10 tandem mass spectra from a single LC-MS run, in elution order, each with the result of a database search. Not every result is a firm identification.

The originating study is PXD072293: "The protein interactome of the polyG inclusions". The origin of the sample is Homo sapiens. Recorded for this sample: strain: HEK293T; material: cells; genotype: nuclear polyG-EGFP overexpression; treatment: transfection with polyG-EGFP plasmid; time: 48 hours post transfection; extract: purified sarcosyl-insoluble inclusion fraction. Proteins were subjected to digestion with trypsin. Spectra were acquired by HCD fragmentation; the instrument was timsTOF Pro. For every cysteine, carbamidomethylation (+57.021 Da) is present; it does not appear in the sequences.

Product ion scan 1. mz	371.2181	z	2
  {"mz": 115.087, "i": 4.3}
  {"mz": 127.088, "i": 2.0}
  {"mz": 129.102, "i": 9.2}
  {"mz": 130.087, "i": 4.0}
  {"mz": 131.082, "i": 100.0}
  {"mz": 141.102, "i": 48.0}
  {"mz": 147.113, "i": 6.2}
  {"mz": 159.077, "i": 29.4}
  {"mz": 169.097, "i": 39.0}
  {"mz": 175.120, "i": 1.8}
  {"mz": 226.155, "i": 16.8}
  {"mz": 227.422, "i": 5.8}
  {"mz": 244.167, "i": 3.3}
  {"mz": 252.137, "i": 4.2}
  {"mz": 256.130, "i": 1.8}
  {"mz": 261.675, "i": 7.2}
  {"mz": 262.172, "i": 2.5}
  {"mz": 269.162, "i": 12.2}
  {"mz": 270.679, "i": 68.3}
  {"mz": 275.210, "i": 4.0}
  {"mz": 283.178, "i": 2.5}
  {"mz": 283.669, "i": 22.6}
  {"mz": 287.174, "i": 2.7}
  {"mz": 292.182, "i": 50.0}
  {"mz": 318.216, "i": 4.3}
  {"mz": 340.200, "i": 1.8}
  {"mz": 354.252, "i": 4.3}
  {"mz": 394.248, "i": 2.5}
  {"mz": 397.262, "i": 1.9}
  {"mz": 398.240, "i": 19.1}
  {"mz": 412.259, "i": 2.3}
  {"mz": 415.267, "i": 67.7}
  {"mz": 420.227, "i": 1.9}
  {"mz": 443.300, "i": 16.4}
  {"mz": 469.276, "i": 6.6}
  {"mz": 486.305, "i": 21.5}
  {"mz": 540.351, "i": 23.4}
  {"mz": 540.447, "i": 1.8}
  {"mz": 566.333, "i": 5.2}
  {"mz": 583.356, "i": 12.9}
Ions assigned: y1 +K at 147.113; y2 +K(carb) at 318.216; y3 +P at 415.267; y4 +A at 486.305; y5 +P at 583.356; y5++ at 292.182; b2 +SA at 159.077; b3 +P at 256.130; y1-H2O at 129.102; y1-NH3 at 130.087; y3-NH3 at 398.240; y4-NH3 at 469.276; y5-NH3 at 566.333; y5-NH3++ at 283.669; a2 at 131.082; internal AP-CO at 141.102; internal AP at 169.097; internal PK(carb) at 269.162; internal APK(carb) at 340.200
Sequences that fit: {"SAPAPK(carb)K": 0.90}
Precursor error: +4.8 ppm
Matched intensity: 72%
Cleavages seen: 5 of 6
Precursor neutral mass: 740.422 Da

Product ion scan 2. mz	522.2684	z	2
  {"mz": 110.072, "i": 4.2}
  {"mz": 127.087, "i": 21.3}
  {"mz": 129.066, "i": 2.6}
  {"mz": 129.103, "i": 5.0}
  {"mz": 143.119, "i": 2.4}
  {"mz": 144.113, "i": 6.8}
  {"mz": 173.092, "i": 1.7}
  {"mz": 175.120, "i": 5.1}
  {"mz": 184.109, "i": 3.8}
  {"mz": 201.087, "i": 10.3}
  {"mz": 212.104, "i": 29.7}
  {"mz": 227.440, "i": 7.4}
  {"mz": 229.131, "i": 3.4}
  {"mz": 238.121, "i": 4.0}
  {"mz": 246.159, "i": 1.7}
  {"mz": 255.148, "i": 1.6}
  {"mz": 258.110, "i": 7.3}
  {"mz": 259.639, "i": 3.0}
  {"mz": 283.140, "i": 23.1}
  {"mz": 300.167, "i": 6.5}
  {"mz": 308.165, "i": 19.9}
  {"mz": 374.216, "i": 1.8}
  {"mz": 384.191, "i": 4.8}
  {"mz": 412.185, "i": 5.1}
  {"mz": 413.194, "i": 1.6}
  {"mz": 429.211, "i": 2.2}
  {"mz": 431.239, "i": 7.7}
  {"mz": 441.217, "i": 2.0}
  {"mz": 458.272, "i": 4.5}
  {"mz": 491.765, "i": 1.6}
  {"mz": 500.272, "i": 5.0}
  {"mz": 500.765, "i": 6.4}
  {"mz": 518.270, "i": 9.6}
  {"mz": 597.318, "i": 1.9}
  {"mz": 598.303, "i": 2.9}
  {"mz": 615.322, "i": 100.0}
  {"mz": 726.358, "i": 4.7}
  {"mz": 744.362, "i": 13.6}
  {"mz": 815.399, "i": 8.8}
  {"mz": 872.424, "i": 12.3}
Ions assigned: y1 +R at 175.120; y2 +A at 246.159; y4 +GA at 374.216; y5 +G at 431.239; y6 +S at 518.270; y6++ at 259.639; y7 +P at 615.322; y7++ at 308.165; y8 +E at 744.362; y9 +A at 815.399; y10 +G at 872.424; b2 +K(carb)G at 229.131; b3 +A at 300.167; b4 +E at 429.211; y7-H2O at 597.318; y8-H2O at 726.358; b2-NH3 at 212.104; b3-NH3 at 283.140; b4-NH3 at 412.185; a1 at 144.113; internal GA at 129.066; internal AE-CO at 173.092; internal AE at 201.087; internal GAE at 258.110
Sequences that fit: {"K(carb)GAEPSGGAAR": 0.80, "(carb)-KGAEPSGGAAR": 0.10}
The site of the modification is ambiguous.
Precursor neutral mass: 1042.522 Da

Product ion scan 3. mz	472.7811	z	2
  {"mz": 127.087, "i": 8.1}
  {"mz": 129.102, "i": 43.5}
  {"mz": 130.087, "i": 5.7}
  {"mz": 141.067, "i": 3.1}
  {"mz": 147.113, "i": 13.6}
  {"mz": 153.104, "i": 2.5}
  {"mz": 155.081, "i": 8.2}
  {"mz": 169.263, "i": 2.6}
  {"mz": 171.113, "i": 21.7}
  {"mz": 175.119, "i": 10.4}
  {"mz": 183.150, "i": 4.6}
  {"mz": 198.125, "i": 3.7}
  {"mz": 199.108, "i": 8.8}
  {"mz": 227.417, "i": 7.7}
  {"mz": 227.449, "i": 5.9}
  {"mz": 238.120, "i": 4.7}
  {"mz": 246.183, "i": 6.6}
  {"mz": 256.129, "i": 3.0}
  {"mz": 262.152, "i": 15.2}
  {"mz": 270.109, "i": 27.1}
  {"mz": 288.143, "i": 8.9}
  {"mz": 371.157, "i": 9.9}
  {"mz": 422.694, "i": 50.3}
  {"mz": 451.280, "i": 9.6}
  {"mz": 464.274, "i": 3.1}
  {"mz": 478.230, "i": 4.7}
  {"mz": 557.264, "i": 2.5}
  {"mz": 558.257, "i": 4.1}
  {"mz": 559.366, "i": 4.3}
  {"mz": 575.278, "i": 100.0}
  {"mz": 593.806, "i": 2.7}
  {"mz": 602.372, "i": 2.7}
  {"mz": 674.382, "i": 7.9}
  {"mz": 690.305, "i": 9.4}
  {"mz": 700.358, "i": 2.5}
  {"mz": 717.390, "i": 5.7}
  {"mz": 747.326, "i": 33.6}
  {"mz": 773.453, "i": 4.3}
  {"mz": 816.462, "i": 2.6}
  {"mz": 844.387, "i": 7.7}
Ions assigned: y1 +K at 147.113; y2 +V at 246.183; y6 at 559.366; y7 +D at 674.382; y8 +V at 773.453; y1-H2O at 129.102; y1-NH3 at 130.087; p-NH3++ at 464.274
Sequences that fit: {"K(carb)VDAGGKVK": 0.30, "KVDAGGK(carb)VK": 0.10, "none of these": 0.60}
The site of the modification is ambiguous.
Precursor neutral mass: 943.548 Da

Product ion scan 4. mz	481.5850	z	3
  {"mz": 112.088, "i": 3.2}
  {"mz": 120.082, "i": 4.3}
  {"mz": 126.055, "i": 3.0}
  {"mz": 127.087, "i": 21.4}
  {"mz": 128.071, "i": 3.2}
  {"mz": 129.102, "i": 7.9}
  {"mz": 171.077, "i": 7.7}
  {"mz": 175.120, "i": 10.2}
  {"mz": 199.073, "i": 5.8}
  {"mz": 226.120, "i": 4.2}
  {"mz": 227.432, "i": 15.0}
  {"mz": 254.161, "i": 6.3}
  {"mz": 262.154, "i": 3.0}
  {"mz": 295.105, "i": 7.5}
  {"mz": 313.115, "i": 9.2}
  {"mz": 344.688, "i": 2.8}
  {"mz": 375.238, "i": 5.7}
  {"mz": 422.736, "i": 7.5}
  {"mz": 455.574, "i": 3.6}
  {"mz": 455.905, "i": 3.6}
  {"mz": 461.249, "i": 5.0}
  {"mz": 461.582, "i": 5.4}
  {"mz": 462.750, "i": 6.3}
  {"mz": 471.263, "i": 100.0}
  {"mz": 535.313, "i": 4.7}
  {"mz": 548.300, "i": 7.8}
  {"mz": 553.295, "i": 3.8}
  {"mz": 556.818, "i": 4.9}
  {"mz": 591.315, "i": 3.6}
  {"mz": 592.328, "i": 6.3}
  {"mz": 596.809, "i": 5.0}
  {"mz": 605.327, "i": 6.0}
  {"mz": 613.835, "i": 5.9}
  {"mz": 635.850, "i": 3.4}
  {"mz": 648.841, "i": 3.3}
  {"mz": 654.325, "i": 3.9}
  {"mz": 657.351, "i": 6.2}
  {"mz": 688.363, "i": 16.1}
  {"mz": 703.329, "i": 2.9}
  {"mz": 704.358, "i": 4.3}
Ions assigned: y1 +R at 175.120; y2 +S at 262.154; y3 +L at 375.238; y5 +SE at 591.315; y6 +P at 688.363; y6++ at 344.688; y7++ +R at 422.736; y8++ +P at 471.263; y9++ +K(carb) at 556.818; y10++ +N at 613.835; y11++ +S at 657.351; y8-NH3++ at 462.750; y9-NH3++ at 548.300; y10-NH3++ at 605.327; y11-NH3++ at 648.841; b2-H2O at 199.073; b3-H2O at 313.115; internal PR at 254.161; imm. R-NH3 at 112.088
Sequences that fit: {"ESNK(carb)PRPSELSR": 0.90}
Precursor error: +4.0 ppm
Matched intensity: 63%
Cleavages seen: 10 of 11
Precursor neutral mass: 1441.733 Da

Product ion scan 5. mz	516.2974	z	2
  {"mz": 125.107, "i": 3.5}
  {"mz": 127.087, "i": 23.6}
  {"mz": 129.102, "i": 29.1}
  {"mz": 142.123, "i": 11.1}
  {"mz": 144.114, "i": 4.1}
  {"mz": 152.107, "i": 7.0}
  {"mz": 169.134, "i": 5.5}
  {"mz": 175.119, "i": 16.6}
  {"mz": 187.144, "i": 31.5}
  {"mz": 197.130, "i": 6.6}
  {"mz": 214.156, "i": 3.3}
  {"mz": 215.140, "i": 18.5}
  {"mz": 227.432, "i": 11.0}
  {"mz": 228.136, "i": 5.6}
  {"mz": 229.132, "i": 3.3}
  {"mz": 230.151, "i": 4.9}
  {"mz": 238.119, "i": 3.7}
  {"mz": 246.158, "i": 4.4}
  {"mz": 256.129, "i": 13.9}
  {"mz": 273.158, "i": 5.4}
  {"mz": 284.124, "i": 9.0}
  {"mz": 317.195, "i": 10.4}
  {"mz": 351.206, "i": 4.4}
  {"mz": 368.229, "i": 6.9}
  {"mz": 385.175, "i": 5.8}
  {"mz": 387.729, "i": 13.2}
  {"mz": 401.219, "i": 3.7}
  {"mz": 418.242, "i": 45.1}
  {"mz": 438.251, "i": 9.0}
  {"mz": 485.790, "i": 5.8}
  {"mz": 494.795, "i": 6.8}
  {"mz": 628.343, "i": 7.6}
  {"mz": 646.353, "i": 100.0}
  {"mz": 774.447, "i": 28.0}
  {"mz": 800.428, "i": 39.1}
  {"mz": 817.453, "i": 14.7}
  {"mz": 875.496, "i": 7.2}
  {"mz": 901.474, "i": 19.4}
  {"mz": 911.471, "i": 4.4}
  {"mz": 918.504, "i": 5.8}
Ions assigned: y1 +R at 175.119; y2 +A at 246.158; y3 +A at 317.195; y4 +T at 418.242; y6 +EV at 646.353; y7 +K(carb) at 817.453; y8 +T at 918.504; b2 +LT at 215.140; y2-NH3 at 229.132; y4-NH3 at 401.219; y6-H2O at 628.343; y7-NH3 at 800.428; y8-NH3 at 901.474; b2-H2O at 197.130; b3-H2O at 368.229; a2 at 187.144; internal TK(carb) at 273.158
Sequences that fit: {"LTK(carb)EVTAAR": 0.85, "none of these": 0.15}
Precursor error: +3.0 ppm
Matched intensity: 61%
Cleavages seen: 7 of 8
Precursor neutral mass: 1030.580 Da

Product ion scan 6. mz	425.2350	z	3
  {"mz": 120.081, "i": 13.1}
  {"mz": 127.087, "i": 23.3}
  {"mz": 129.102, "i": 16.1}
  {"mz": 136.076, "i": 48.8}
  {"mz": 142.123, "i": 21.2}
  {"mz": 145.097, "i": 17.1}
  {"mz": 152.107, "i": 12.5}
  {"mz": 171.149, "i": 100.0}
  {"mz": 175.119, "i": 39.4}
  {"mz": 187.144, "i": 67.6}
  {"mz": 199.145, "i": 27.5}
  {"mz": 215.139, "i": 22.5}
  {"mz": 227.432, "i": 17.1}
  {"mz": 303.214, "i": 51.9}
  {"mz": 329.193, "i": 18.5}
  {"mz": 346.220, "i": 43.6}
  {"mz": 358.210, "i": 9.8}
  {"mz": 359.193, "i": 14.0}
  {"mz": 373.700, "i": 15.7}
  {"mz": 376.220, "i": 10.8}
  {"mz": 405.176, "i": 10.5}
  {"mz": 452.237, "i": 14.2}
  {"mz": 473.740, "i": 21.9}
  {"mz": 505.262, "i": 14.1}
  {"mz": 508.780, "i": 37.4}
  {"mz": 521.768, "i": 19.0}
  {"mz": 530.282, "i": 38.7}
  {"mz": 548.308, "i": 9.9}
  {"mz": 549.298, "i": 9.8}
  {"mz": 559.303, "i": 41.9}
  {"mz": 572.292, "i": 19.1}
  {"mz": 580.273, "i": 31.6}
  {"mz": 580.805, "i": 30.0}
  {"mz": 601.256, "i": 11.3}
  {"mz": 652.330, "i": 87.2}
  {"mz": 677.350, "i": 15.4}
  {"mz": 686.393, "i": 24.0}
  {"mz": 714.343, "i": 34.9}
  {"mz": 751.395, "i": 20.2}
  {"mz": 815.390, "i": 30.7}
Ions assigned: y1 +R at 175.119; y2 +K(carb) at 346.220; y5++ +ERD at 373.700; y7++ +AE at 473.740; y8++ +I at 530.282; y9++ +T at 580.805; b2 +LT at 215.139; y2-NH3 at 329.193; y8-NH3++ at 521.768; y9-NH3++ at 572.292; a2 at 187.144
Sequences that fit: {"LTIAEERDK(carb)R": 0.85, "none of these": 0.15}
Precursor error: +3.6 ppm
Matched intensity: 30%
Cleavages seen: 6 of 9
Precursor neutral mass: 1272.683 Da

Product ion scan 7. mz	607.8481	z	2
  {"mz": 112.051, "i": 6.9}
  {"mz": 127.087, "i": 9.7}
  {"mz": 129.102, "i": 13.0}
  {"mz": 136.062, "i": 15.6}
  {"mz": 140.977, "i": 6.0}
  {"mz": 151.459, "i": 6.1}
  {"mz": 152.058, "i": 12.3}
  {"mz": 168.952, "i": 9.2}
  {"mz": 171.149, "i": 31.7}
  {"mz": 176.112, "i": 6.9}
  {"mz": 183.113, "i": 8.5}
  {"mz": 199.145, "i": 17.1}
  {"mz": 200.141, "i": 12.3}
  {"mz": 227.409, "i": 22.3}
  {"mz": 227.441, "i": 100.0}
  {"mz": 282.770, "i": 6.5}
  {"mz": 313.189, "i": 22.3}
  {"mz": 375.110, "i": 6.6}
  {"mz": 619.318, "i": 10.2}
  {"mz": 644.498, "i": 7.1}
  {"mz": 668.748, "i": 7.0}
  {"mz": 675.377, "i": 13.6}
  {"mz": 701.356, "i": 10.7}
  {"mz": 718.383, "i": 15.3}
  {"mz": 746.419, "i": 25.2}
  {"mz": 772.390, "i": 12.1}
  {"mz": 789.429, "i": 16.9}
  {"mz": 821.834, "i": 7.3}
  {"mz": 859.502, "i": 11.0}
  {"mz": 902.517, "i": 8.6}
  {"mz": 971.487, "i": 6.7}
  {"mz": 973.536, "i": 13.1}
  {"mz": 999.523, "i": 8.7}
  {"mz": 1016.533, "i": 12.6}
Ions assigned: y5 at 619.318; y6 +V at 718.383; y7 +A at 789.429; y8 +L at 902.517; y9 +N at 1016.533; b2 +VV at 199.145; b3 +N at 313.189; y6-NH3 at 701.356; y7-NH3 at 772.390; y9-NH3 at 999.523; a2 at 171.149
Sequences that fit: {"VVNLAVDK(carb)TGR": 0.85, "none of these": 0.15}
Precursor error: +3.1 ppm
Matched intensity: 33%
Cleavages seen: 5 of 10
Precursor neutral mass: 1213.682 Da

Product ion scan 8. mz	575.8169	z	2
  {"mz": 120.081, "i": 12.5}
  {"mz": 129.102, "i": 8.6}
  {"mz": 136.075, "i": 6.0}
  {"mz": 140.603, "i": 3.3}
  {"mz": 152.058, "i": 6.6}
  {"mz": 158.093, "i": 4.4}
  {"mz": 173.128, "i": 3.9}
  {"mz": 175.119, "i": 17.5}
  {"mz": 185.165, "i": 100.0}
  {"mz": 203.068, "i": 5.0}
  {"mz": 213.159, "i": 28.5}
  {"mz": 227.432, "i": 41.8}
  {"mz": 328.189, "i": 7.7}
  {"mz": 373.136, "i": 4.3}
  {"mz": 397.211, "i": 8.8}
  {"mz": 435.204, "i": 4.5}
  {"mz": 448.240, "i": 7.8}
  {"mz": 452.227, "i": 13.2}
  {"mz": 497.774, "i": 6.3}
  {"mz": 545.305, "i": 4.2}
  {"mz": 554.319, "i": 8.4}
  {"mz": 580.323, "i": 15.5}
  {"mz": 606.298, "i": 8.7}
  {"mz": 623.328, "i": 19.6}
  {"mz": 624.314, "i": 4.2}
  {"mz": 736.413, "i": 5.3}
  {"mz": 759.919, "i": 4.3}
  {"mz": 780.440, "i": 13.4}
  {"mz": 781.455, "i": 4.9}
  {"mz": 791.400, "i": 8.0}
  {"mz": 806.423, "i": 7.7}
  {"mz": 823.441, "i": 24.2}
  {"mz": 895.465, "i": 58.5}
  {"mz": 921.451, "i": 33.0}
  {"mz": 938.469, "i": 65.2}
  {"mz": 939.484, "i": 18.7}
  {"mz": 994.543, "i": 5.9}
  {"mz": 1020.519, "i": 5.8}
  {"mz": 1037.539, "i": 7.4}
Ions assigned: y1 +R at 175.119; y3 +NY at 452.227; y4 +K(carb) at 623.328; y5 +I at 736.413; y6 +S at 823.441; y7 +D at 938.469; y8 +V at 1037.539; b2 +LV at 213.159; b3 +D at 328.189; y1-NH3 at 158.093; y3-NH3 at 435.204; y4-NH3 at 606.298; y6-NH3 at 806.423; y7-NH3 at 921.451; y8-NH3 at 1020.519; b4-H2O at 397.211; a2 at 185.165; internal DS at 203.068; imm. Y at 136.075
Sequences that fit: {"LVDSIK(carb)NYR": 0.90}
Precursor error: +4.4 ppm
Matched intensity: 61%
Cleavages seen: 7 of 8
Precursor neutral mass: 1149.619 Da

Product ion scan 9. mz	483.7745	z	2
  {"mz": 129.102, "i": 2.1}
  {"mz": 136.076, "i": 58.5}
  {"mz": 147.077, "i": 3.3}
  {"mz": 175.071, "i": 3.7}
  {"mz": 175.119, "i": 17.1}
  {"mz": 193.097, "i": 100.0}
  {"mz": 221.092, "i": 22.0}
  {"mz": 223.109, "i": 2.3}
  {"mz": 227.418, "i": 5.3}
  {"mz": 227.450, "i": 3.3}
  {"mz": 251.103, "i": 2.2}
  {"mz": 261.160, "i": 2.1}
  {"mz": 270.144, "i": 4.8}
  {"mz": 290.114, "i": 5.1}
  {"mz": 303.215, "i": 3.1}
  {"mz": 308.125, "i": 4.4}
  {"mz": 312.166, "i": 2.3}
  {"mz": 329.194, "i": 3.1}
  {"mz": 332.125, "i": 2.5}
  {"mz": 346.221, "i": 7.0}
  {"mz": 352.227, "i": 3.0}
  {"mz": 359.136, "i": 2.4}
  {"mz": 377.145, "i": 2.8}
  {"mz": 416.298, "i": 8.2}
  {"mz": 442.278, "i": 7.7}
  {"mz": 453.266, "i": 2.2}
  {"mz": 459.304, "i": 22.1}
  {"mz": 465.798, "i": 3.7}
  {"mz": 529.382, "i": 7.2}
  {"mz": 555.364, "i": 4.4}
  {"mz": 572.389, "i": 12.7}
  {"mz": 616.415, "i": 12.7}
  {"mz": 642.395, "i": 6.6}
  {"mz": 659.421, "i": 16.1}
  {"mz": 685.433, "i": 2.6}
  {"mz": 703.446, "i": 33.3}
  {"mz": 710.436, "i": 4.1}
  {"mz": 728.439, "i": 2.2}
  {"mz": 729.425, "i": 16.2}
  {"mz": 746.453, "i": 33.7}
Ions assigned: y1 +R at 175.119; y2 +K(carb) at 346.221; y3 +L at 459.304; y4 +L at 572.389; y5 +S at 659.421; y6 +S at 746.453; b2 +GY at 221.092; b3 +S at 308.125; y2-NH3 at 329.194; y3-NH3 at 442.278; y4-NH3 at 555.364; y5-NH3 at 642.395; y6-H2O at 728.439; y6-NH3 at 729.425; b3-H2O at 290.114; b4-H2O at 377.145; a2 at 193.097; internal SS-CO at 147.077; internal SS at 175.071; internal YS-CO at 223.109; internal YS at 251.103; imm. Y at 136.076
Sequences that fit: {"GYSSLLK(carb)R": 0.90}
Precursor error: +5.2 ppm
Matched intensity: 77%
Cleavages seen: 6 of 7
Precursor neutral mass: 965.534 Da

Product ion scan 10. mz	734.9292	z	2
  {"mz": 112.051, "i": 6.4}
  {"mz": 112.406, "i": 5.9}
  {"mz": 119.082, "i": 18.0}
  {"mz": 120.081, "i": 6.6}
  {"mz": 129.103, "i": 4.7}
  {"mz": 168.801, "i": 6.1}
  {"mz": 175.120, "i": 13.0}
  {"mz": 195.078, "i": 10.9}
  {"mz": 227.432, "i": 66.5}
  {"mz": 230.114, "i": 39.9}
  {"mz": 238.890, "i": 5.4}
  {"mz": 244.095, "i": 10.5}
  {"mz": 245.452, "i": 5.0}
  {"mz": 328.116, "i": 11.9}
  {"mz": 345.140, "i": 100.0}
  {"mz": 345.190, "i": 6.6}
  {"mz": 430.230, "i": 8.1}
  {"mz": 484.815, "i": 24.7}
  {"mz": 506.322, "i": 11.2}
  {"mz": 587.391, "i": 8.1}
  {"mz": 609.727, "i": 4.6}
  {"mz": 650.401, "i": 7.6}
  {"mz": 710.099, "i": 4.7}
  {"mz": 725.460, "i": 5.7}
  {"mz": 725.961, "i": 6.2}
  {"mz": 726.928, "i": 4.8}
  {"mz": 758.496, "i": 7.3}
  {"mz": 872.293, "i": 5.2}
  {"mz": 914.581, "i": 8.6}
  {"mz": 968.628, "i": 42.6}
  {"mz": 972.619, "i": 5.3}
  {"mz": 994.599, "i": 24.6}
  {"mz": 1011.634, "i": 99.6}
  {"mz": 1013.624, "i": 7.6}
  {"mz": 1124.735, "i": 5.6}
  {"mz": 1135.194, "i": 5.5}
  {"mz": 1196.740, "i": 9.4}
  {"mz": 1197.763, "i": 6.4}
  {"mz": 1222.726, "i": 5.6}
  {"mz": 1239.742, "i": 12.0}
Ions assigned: y1 +R at 175.120; y5 at 587.391; y6 +K(carb) at 758.496; y8 +GV at 914.581; y9 +P at 1011.634; y9++ at 506.322; y10 +L at 1124.735; y11 +D at 1239.742; b2 +TQ at 230.114; b3 +D at 345.140; y9-NH3 at 994.599; y11-NH3 at 1222.726; b3-NH3 at 328.116; internal QD at 244.095
Sequences that fit: {"TQDLPGVK(carb)LTVVR": 0.90}
Precursor error: +2.0 ppm
Matched intensity: 55%
Cleavages seen: 7 of 12
Precursor neutral mass: 1467.844 Da